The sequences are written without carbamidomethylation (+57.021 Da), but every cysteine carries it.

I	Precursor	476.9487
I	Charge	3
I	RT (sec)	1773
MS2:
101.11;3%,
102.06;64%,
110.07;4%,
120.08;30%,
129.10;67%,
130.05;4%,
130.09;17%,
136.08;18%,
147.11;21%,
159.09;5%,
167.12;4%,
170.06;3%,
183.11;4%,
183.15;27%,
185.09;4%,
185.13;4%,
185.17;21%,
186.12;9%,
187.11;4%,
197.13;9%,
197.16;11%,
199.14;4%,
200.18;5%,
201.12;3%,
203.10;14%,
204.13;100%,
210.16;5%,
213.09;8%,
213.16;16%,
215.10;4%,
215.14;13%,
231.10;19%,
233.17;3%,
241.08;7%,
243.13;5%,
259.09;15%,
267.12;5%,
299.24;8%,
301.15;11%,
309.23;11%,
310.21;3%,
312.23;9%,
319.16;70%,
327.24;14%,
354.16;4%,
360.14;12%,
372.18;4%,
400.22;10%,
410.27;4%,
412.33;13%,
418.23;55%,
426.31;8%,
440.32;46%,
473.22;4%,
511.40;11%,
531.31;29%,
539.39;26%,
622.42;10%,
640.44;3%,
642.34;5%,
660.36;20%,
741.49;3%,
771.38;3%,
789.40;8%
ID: KVVIVTEELVDGK, probability 50%; KVVIVTEEIVDGK, probability 50%
Neutral mass: 1427.824 Da
Peak assignments for the first candidate:
147.11 → y1 +K
204.13 → y2 +G
319.16 → y3 +D
418.23 → y4 +V
531.31 → y5 +L
660.36 → y6 +E
789.40 → y7 +E
327.24 → b3 +KVV
440.32 → b4 +I
539.39 → b5 +V
640.44 → b6 +T
129.10 → y1-18
130.09 → y1-17
186.12 → y2-18
187.11 → y2-17
301.15 → y3-18
400.22 → y4-18
642.34 → y6-18
210.16 → b2-18
309.23 → b3-18
310.21 → b3-17
622.42 → b6-18
101.11 → a1
200.18 → a2
299.24 → a3
412.33 → a4
511.40 → a5
183.11 → internal-VT-18
185.17 → internal-VI-28
199.14 → internal-VV
201.12 → internal-VT
203.10 → internal-TE-28
213.09 → internal-TE-18
213.16 → internal-VI
215.10 → internal-VD
215.14 → internal-EL-28
231.10 → internal-TE
241.08 → internal-EE-18
243.13 → internal-EL
259.09 → internal-EE
312.23 → internal-VVI
354.16 → internal-EEL-18
360.14 → internal-TEE
372.18 → internal-EEL
102.06 → imm(E)

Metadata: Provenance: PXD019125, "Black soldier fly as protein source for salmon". Species sampled: Salmo salar. Experimental condition: material: skin mucus; time: 7 weeks of feeding. Proteins were subjected to digestion with trypsin. Instrument used: Q Exactive. Fragmentation used: HCD.